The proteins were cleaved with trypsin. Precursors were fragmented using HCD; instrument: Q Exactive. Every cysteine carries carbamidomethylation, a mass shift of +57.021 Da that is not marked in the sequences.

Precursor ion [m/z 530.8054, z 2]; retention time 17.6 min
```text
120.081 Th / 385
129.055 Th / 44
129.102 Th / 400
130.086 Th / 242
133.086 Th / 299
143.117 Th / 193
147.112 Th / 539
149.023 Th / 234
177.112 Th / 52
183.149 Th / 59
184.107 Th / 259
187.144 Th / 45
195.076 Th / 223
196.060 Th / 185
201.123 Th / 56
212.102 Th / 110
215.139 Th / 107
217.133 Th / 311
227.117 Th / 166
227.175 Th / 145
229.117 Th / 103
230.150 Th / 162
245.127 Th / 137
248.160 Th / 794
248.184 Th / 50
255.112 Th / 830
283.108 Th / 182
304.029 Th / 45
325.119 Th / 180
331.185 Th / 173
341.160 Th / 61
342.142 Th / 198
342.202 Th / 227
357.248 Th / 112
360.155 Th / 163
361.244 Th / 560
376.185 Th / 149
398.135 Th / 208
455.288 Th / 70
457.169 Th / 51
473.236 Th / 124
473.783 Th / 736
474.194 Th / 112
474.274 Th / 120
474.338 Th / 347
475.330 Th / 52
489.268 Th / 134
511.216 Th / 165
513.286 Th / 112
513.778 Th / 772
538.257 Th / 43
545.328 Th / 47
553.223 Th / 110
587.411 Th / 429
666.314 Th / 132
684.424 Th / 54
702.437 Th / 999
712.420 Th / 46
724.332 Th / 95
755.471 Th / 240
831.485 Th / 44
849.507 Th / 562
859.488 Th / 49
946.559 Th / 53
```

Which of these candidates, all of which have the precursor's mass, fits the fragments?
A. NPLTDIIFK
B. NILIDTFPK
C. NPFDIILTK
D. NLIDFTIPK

C

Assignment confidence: 99%
Annotated peaks:
- 147.11: y(1)
- 248.16: y(2)
- 361.24: y(3)
- 587.41: y(5)
- 702.44: y(6)
- 849.51: y(7)
- 946.56: y(8)
- 473.78: y(8)^2+
- 212.10: b(2)
- 474.19: b(4)
- 129.10: y(1)-18
- 130.09: y(1)-17
- 230.15: y(2)-18
- 684.42: y(6)-18
- 195.08: b(2)-17
- 341.16: b(3)-18
- 342.14: b(3)-17
- 457.17: b(4)-17
- 184.11: a(2)
- 187.14: int. LT-28
- 201.12: int. DI-28
- 215.14: int. LT
- 217.13: int. PF-28
- 227.18: int. II
- 229.12: int. DI
- 245.13: int. PF
- 342.20: int. DII
- 360.16: int. PFD
- 376.19: int. FDI
- 455.29: int. DIIL
- 473.24: int. PFDI
- 489.27: int. FDII
- 120.08: immonium F